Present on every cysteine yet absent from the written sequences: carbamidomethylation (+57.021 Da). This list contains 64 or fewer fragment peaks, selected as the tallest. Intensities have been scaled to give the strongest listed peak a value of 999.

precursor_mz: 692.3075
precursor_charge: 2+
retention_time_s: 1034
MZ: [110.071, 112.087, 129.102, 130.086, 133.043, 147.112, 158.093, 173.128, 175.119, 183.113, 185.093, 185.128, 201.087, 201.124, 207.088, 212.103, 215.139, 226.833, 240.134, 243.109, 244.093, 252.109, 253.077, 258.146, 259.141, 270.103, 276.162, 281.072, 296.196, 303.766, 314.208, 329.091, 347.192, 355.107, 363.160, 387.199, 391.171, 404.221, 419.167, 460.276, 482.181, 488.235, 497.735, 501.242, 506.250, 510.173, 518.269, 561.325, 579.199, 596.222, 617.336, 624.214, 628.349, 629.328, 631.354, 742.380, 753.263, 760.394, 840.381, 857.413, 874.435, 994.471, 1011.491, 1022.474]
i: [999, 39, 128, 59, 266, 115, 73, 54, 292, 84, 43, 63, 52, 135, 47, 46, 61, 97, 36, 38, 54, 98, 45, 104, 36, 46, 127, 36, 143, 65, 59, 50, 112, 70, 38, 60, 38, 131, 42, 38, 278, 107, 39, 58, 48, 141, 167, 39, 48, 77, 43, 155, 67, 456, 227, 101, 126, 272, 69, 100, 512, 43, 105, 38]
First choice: [Gln->pyro-Glu]-QTCHNELNQTR
Estimated confidence: 99%
Molecular formula: C54H86N20O21S
Monoisotopic mass: 1382.5997 Da
Matched intensity: 64%
Backbone bonds with an ion: 8 of 10
Order not fixed by the main ion series: Q1-C3
Labelled peaks: 175.119 [y1]; 276.162 [y2]; 404.221 [y3]; 518.269 [y4]; 631.354 [y5]; 760.394 [y6]; 874.435 [y7]; 1011.491 [y8]; 506.250 [y8++]; 510.173 [b4]; 624.214 [b5]; 753.263 [b6]; 158.093 [y1-NH3]; 259.141 [y2-NH3]; 387.199 [y3-NH3]; 501.242 [y4-NH3]; 742.380 [y6-H2O]; 857.413 [y7-NH3]; 994.471 [y8-NH3]; 497.735 [y8-NH3++]; 355.107 [b3-H2O]; 482.181 [b8-NH3++]; 185.093 [a2]; 596.222 [a5]; 243.109 [internal NQ]; 244.093 [internal NE]; 252.109 [internal HN]; 110.071 [immonium H]; 112.087 [immonium R-NH3]; 133.043 [immonium C(cam)]

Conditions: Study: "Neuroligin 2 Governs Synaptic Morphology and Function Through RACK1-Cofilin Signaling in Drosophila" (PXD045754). The sample analysed here came from Drosophila melanogaster. Pull-down of protein complexes from Drosophila adult head lysates with GFP-Trap agarose or GST antibody plus Protein A/G agarose; trypsin digestion; LC-MS/MS on Q Exactive; searched against UniProt Drosophila proteins. The sample: extract: affinity pull-down. Digested with trypsin. Spectra were acquired by HCD fragmentation; the instrument was Q Exactive.